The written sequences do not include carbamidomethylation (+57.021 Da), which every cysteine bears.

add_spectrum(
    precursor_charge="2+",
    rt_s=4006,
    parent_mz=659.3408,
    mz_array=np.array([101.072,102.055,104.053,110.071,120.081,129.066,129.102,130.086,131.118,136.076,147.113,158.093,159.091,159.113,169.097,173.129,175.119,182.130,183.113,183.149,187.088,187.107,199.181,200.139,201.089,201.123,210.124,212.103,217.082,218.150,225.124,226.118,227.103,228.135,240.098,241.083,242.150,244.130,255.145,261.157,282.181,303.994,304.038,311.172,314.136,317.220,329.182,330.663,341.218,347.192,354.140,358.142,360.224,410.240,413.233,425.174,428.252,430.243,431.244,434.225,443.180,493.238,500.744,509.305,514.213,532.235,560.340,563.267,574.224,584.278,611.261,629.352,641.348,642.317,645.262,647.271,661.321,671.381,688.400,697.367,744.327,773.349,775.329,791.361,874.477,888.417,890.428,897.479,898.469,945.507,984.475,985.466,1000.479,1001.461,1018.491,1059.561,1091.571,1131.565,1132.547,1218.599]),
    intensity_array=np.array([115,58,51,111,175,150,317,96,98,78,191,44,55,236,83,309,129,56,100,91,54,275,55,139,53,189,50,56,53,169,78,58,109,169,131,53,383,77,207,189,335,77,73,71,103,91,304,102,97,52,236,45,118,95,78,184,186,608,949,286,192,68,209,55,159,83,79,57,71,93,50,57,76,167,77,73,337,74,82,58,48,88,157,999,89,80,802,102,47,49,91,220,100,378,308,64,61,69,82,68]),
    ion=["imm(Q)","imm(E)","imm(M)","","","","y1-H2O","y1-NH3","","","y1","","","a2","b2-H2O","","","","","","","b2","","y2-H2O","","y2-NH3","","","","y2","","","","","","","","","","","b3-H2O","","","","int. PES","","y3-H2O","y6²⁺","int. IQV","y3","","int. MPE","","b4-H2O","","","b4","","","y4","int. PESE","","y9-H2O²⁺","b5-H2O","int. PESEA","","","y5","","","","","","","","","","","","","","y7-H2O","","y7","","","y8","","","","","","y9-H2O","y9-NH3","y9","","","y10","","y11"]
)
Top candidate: VSIQVMPESEAK, probability 99%
Modifications: none
Elemental formula: C56H96N14O20S
Calculated mass: 1316.6646 Da
Precursor error: +1.9 ppm
Share of listed intensity explained: 46%
Bond coverage: 11 of 11
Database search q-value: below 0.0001

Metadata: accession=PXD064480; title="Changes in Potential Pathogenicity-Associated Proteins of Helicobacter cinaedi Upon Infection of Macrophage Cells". Taxonomy: Helicobacter cinaedi CCUG 18818 = ATCC BAA-847. Sample details: strain: ATCC BAA-847. The sample was digested using trypsin. Spectrometer: Q Exactive HF.